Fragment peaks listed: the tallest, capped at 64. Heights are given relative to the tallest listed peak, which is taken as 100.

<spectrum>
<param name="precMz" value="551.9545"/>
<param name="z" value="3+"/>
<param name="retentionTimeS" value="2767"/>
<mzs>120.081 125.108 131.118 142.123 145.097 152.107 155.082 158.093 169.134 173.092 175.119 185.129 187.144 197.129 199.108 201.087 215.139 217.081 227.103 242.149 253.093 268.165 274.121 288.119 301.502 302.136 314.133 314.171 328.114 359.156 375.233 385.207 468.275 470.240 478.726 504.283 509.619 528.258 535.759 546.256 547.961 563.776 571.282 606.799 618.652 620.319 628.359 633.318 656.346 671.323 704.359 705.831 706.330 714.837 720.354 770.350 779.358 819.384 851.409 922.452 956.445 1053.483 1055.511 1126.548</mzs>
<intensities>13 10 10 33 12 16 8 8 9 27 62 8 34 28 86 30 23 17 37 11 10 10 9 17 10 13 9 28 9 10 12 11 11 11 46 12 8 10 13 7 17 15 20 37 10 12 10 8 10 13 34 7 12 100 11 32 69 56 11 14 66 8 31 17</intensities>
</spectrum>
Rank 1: LTAELAVHDAEESLR (0.99)
Modifications: none | Elemental formula: C70H116N20O26 | Calculated monoisotopic mass: 1652.8370 Da | Error: +2.8 ppm | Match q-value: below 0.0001 | Observed mass: 1652.842 Da | Order not shown by the fragments: L1-T2, A3-E4, S13-L14
What each peak is:
158.093 y(1)-NH3
175.119 y(1)
187.144 a(2)
197.129 b(2)-H2O
215.139 b(2)
268.165 b(3)-H2O
302.136 internal TAE
314.171 internal AEL
375.233 y(3)
385.207 internal AELA
478.726 y(8)++
504.283 y(4)
528.258 y(9)++
563.776 y(10)++
620.319 y(11)++
633.318 y(5)
704.359 y(6)
720.354 y(13)++
819.384 y(7)
956.445 y(8)
1055.511 y(9)
1126.548 y(10)

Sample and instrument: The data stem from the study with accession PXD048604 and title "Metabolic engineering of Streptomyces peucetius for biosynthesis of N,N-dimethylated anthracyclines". Species of origin: Streptomyces peucetius subsp. caesius. Protease for the digest: trypsin. Run on Q Exactive HF, fragmented with HCD.